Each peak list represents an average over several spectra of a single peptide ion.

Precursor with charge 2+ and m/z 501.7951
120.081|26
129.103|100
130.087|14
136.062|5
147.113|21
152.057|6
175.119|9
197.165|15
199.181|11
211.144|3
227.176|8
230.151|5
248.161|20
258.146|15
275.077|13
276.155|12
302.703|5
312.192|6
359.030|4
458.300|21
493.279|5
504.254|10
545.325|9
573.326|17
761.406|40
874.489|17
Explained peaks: 147.113 = y1 +K | 248.161 = y2 +T | 458.300 = y4 +PL | 545.325 = y5 +S | 761.406 = y7 +SE | 874.489 = y8 +I | 129.103 = y1-H2O | 130.087 = y1-NH3 | 230.151 = y2-H2O | 312.192 = b3-NH3 | 493.279 = prec-NH3(2+)
Candidate peptides: {"KISESPLTK": "near certain, 99%"}
Modified residues: none
Chemical formula: C44H79N11O15
Calculated mass: 1001.5757 Da
Explained intensity: 62%
Bond coverage: 6 of 8
Protein: Biodegradative arginine decarboxylase (adiA, P28629)
Location: 298-306
Species: Escherichia coli
Order taken from the database: S3-E4, P6-L7

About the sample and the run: Organism(s): Escherichia coli. MS/MS fragmentation: HCD.